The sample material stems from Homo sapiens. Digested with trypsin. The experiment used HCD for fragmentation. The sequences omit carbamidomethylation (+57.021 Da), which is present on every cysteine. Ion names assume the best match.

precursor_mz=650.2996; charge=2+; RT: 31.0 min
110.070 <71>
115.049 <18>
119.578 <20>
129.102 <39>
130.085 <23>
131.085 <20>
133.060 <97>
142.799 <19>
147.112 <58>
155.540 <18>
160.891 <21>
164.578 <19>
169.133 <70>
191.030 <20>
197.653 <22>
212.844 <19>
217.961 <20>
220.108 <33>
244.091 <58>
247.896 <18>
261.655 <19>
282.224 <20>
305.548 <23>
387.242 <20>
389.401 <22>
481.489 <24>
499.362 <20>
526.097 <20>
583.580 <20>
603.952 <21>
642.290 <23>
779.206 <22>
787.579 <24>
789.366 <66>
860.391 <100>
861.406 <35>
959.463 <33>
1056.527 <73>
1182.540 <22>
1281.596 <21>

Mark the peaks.
ion	m/z
y7	860.391
y9	1056.527
y6	789.366
b2	244.091
y1	147.112
y1-H2O	129.102
y8	959.463
y5	642.290
y1-NH3	130.085

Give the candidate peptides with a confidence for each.
DQPVAFTYCAK (confidence 90%)

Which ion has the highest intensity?
The peak at m/z 860.391 comes from y7, that is, the last 7 residues (AFTYCAK), charge 1+.

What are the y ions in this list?
y1, y5, y6, y7, y8 and y9.

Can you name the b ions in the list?
b2.